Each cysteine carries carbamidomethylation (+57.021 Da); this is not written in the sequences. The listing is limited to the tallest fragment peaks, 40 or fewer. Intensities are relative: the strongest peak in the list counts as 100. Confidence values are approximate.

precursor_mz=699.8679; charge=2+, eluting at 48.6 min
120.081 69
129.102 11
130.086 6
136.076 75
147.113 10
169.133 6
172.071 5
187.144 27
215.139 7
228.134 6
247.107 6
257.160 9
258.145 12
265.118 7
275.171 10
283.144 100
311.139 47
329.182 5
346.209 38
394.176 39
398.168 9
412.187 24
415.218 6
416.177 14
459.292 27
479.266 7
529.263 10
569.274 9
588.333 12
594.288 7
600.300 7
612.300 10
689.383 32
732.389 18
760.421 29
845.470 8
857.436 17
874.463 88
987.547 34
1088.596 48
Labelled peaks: 147.113 = y1, 275.171 = y2, 346.209 = y3, 459.292 = y4, 588.333 = y5, 689.383 = y6, 760.421 = y7, 874.463 = y8, 987.547 = y9, 1088.596 = y10, 311.139 = b2, 412.187 = b3, 129.102 = y1-18, 130.086 = y1-17, 257.160 = y2-18, 258.145 = y2-17, 329.182 = y3-17, 857.436 = y8-17, 394.176 = b3-18, 283.144 = a2, 187.144 = TI-28 internal, 215.139 = TI internal, 228.134 = IN internal, 247.107 = YT-18 internal, 265.118 = YT internal, 415.218 = ATEI internal, 416.177 = NATE internal, 120.081 = imm. F, 136.076 = imm. Y
Candidates: {"FYTINATEIAQK": "confident"}
Mods: none
Molecular formula: C64H99N15O20
Calculated mass: 1397.7191 Da
Mass error: +1.5 ppm
Intensity explained: 89%
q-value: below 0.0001

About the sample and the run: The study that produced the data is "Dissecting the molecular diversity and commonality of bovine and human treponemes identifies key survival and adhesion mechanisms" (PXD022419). Experimental condition: organism: Treponema phagedenis; material: cell pellet. Cleavage enzyme: trypsin. Instrument used: Q Exactive.